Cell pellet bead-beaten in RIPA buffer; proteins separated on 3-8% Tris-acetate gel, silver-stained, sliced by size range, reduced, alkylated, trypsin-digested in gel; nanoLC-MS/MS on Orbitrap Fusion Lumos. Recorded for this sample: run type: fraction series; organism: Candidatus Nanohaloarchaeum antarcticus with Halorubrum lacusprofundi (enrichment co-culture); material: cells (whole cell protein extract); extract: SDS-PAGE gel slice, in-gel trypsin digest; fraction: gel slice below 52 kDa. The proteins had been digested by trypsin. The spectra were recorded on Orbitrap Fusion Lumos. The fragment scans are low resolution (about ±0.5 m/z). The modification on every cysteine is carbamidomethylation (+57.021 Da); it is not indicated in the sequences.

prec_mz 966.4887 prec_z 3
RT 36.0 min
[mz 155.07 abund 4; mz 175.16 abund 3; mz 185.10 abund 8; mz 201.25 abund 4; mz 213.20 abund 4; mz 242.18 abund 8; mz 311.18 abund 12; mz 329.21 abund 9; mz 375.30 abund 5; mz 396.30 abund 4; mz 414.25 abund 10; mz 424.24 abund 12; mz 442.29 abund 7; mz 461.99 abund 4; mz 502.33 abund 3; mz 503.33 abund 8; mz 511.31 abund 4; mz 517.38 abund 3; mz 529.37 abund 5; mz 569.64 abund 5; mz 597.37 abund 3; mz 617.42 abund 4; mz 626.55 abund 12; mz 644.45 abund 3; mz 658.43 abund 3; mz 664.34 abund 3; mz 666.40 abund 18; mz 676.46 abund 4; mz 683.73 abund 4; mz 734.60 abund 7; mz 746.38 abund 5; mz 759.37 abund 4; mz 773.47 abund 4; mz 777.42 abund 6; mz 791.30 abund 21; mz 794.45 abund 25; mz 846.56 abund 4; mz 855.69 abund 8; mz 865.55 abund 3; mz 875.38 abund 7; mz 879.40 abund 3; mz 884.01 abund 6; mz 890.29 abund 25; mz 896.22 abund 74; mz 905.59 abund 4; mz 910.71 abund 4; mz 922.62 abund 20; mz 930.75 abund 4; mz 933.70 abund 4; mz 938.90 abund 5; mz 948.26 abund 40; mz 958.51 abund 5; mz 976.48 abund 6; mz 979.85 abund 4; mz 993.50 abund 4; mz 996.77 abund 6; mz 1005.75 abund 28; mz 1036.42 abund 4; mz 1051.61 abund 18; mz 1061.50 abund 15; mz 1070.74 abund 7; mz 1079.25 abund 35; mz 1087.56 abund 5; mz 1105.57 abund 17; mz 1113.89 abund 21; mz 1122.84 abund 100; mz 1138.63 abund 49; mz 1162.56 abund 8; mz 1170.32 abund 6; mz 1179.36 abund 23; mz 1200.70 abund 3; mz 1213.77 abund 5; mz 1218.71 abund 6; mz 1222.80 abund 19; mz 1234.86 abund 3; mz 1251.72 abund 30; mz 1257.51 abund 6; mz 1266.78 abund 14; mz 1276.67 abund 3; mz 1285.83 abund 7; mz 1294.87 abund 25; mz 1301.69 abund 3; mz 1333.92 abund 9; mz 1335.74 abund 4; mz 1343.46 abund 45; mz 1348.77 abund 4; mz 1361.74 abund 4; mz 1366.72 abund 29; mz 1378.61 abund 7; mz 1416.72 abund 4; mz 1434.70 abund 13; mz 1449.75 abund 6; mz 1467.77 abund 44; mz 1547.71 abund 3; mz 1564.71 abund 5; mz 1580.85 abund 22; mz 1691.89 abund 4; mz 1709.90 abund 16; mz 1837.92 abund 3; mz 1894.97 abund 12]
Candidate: VLPGSSISFDGQELTDLSEKQYQSIR (almost certain, 99%)
Elemental formula: C126H201N33O45 | Precursor error: -0.4 ppm | Cleavages seen: 22 of 25 | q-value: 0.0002 | Residues the ladder does not order: V1-L2, G4-S5, S24-I25
Interpreted peaks:
m/z 175.16: y1
m/z 213.20: b2
m/z 375.30: y3
m/z 461.99: y7^2
m/z 503.33: y4
m/z 626.55: y10^2 or y16-H2O^3
m/z 666.40: y5
m/z 734.60: y12^2
m/z 777.42: y6-NH3
m/z 791.30: y13^2
m/z 794.45: y6
m/z 855.69: y14^2
m/z 896.22: y24^3
m/z 905.59: y7-NH3
m/z 922.62: y7
m/z 948.26: y16^2
m/z 1005.75: y17^2
m/z 1051.61: y8
m/z 1079.25: y18^2
m/z 1122.84: y19^2
m/z 1138.63: y9
m/z 1179.36: y20^2
m/z 1222.80: y21^2
m/z 1251.72: y10
m/z 1294.87: y23^2
m/z 1343.46: y24^2
m/z 1348.77: y11-H2O
m/z 1366.72: y11
m/z 1449.75: y12-H2O
m/z 1467.77: y12
m/z 1580.85: y13
m/z 1691.89: y14-H2O
m/z 1709.90: y14
m/z 1837.92: y15
m/z 1894.97: y16